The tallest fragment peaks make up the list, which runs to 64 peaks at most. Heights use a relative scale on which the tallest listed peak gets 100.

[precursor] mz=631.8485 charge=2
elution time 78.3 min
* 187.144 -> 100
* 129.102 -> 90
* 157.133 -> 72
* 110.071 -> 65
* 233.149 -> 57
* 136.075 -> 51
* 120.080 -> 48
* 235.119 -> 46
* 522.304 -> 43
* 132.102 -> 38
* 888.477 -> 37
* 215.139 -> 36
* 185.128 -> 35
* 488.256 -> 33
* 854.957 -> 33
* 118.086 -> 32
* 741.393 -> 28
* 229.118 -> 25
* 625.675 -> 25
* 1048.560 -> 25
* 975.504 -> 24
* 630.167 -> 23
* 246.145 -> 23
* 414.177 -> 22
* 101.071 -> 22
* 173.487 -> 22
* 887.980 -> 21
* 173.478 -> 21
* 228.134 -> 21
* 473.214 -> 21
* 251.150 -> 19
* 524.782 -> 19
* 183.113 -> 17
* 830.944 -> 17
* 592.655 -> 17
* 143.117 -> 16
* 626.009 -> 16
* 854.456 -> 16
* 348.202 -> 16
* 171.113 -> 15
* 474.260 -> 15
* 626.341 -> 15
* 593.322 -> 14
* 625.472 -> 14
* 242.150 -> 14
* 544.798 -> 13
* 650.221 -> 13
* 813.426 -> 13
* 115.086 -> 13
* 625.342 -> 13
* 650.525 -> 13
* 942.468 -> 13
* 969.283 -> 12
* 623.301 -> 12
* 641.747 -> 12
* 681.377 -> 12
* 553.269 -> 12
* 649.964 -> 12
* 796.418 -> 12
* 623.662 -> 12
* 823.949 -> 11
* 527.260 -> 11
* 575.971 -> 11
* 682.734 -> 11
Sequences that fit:
#1 TLFEHLPHIGV (99%)
Precursor error: +0.4 ppm
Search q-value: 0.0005
Source protein: Growth factor receptor-bound protein 14 (GRB14, Q14449)
Protein's organism: Homo sapiens
Order not shown by the fragments: T1-L2, F3-L6, P7-H8
What each peak is: 187.14 a2, 110.07 imm(H), 120.08 imm(F), 522.30 y5, 215.14 b2, 488.26 b8^2, 118.09 y1, 741.39 b6, 1048.56 y9, 975.50 b8, 414.18 internal FEH, 524.78 y9^2, 348.20 internal HLP, 544.80 b9^2, 527.26 internal LFEH

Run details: The sample was sourced from Homo sapiens. Sample details: run type: fraction series; strain: SK-N-MC expressing HLA-A*02:01; material: cells; health: Ewing sarcoma; treatment: interferon gamma; dose: 100 IU/mL; time: 24 h; extract: HLA class I peptides (bb7.2 immunoprecipitation); fraction: 1. Note that the peptides were measured with no protease digestion. The instrument was Orbitrap Fusion, and the fragmentation method was HCD.